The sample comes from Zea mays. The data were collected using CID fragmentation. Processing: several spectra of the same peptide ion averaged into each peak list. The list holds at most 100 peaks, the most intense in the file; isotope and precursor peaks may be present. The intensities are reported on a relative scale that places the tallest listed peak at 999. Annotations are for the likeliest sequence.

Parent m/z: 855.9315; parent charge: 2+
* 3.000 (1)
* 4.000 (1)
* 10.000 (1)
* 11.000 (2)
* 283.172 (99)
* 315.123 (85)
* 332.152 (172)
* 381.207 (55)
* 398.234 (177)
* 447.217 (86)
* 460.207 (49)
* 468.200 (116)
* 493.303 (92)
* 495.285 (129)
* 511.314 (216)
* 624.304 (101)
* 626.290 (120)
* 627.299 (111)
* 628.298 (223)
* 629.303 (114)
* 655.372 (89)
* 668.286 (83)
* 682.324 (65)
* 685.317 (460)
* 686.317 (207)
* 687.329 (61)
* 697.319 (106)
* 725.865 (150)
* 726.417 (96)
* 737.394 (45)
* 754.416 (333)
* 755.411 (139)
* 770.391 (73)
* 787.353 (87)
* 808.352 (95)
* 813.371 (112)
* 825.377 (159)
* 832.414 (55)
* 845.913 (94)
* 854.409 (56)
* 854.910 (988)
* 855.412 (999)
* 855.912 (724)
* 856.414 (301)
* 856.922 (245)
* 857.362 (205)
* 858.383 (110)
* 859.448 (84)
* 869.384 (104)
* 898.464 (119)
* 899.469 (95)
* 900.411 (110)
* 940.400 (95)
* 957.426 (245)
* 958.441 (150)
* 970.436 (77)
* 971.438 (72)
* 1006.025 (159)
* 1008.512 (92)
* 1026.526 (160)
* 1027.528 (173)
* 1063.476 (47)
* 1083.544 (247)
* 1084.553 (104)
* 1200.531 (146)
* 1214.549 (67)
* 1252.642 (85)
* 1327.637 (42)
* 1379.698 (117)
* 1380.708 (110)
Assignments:
315.123	y3-NH3
332.152	y3
381.207	b4-NH3
398.234	b4
460.207	y4
493.303	b5-H2O
511.314	b5
628.298	y6
629.303	y6+i
668.286	y7-NH3
685.317	y7
686.317	y7+i
687.329	y7+2i
726.417	a7
737.394	b7-NH3
754.416	b7
755.411	b7+i
813.371	y8
855.912	precursor²⁺
856.414	precursor²⁺+i
856.922	precursor²⁺+2i
898.464	b9
899.469	b9+i
900.411	y9
940.400	y10-NH3
957.426	y10
958.441	y10+i
1008.512	b10-H2O
1026.526	b10
1027.528	b10+i
1083.544	b11
1084.553	b11+i
1200.531	y12
1379.698	b14
1380.708	b14+i
Possible peptides:
#1 QIGVIGWGSQGPAQAQN, probability 0.99
Mods: none
Elemental formula: C74H115N23O24
Explained intensity: 55%
Cleavages seen: 9 of 16
Residues whose order the peaks leave open: Q1-V4, G6-W7, P12-A13, A15-N17